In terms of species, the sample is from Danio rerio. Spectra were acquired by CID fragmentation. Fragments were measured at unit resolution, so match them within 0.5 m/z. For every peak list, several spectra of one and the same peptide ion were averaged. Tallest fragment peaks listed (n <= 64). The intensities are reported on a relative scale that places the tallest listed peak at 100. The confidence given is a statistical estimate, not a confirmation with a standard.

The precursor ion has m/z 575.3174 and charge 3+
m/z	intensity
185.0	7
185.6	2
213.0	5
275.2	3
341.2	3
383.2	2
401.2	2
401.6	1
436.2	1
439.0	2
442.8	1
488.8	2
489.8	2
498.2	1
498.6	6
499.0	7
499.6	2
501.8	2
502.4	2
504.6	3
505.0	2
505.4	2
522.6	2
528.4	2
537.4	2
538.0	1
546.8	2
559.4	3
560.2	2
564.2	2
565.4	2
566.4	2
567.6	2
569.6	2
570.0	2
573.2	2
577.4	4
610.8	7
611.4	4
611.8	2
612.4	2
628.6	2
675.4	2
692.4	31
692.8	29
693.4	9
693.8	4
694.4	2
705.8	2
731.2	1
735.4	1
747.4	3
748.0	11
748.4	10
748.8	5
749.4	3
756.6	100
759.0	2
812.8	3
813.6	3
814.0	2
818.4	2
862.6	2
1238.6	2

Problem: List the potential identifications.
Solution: VIQYFATVAVQGGDKK, probability 0.99

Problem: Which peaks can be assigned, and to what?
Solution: 213.0 b2, 275.2 y2, 341.2 b3, 501.8 y10^2+, 537.4 y11^2+, 546.8 b10^2+, 569.6 precursor-H2O^3+, 692.4 y13^2+, 747.4 y14-H2O^2+, 756.6 y14^2+, 812.8 y15^2+

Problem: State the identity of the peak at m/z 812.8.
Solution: The peak at m/z 812.8 belongs to y15^2+, i.e. the last 15 residues (IQYFATVAVQGGDKK), charge 2+.

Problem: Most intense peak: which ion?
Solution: Ion: y14^2+. m/z: 756.6. Corresponds to the last 14 residues (QYFATVAVQGGDKK), charge 2+.

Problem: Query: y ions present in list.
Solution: y2, y10, y11, y13, y14 and y15.